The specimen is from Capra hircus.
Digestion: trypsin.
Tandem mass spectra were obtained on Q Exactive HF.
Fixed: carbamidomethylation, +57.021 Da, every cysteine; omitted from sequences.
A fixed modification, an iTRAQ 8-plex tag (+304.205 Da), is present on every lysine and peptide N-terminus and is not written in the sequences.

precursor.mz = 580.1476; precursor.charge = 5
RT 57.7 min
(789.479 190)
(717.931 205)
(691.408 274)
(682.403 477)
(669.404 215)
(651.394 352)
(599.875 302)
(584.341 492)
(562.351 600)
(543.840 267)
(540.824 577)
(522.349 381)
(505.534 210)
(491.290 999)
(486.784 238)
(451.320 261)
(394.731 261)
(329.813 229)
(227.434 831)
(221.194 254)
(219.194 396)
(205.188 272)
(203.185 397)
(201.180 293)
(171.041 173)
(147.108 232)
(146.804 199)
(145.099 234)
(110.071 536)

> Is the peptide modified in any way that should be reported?
No modification to report.

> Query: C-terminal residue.
K, lysine.

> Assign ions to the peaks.
110.071 immonium H
394.731 y4^2
451.320 y1
486.784 y6^2
491.290 b3^2
522.349 y2
540.824 b4^2
584.341 b5^2
599.875 y8^2
651.394 y3
682.403 b7-18^2
691.408 b7^2
717.931 b8-18^2

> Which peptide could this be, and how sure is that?
  EKDVSLTAFVLIALHEAK (0.99)